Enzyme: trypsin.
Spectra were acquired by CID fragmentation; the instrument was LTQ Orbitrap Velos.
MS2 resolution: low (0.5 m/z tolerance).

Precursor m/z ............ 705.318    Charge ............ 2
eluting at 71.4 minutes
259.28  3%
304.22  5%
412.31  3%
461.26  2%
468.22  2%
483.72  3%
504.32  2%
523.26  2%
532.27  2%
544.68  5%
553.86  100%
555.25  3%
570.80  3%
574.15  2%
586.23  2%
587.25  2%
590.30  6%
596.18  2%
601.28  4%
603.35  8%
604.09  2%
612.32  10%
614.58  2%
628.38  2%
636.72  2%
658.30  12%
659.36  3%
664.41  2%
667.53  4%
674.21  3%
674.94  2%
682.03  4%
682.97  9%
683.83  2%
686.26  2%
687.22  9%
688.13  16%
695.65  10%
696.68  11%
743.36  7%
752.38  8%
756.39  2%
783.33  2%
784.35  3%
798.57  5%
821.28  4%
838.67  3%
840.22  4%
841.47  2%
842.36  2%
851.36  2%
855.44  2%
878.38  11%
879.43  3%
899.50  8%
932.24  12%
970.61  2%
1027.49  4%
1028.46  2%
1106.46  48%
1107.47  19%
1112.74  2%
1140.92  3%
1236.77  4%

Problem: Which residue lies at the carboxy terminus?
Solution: Tyrosine, symbol Y.

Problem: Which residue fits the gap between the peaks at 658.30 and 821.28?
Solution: gap=162.98; residue=tyrosine (Y); residue mass=163.06

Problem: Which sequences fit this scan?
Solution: FGVPMGYGGPHAGY
Chance of being right: 99%

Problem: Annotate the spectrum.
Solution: y(6)+ = 601.28, y(7)+ = 658.30, y(8)+ = 821.28, y(9)+ = 878.38, y(11)+ = 1106.46, y(11)++ = 553.86, y(12)++ = 603.35, b(3)+ = 304.22, b(5)+ = 532.27, b(7)+ = 752.38, a(5)+ = 504.32, y(7)+ iso1 = 659.36, y(9)+ iso1 = 879.43, y(11)+ iso1 = 1107.47

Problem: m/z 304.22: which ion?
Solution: m/z 304.22 is assigned as b(3)+, that is, the first 3 residues (FGV), charge 1+.

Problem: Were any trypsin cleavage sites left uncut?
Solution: None.